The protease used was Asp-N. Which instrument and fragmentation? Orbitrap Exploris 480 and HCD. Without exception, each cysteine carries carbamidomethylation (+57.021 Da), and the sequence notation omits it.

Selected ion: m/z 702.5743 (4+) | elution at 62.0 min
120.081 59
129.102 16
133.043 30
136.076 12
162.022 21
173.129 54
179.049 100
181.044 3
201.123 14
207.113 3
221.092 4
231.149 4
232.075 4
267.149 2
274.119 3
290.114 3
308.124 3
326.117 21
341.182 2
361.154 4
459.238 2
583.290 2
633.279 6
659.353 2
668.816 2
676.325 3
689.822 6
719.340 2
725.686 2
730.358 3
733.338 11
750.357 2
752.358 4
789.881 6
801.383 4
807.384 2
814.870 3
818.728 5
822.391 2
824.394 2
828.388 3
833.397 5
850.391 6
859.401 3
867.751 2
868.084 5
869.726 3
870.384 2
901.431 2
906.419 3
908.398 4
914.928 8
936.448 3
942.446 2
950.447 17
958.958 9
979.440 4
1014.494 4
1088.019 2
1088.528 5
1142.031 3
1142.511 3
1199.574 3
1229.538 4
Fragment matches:
y1 +C	179.049
y2 +F	326.117
y7	908.398
y8 +A	979.440
y10 +SY	1229.538
y21^3	869.726
b2 +TV	201.123
b3 +C	361.154
b6 +AKV	659.353
b10	1199.574
b11^2 +H	668.816
b12^2 +E	733.338
b13^2 +I	789.881
b14^2 +S	833.397
b15^2 +Y	914.928
b16^2 +A	950.447
b17^2 +K	1014.494
b7-H2O	801.383
b14-H2O^2	824.394
b15-NH3^2	906.419
a2	173.129
internal-YG	221.092
internal-CA	232.075
internal-YGS-H2O	290.114
internal-YGS	308.124
internal-VCAK	459.238
F immonium	120.081
C(cam) immonium	133.043
Y immonium	136.076
Ranked matches:
#1 TVCAKVCHKDHEISYAKYGSFFC - very strong
Elemental formula: C124H183N33O36S3; Precursor mass error: +0.5 ppm; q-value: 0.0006; Residues whose order the peaks leave open: T1-V2, A4-V6, C7-D10, Y18-F21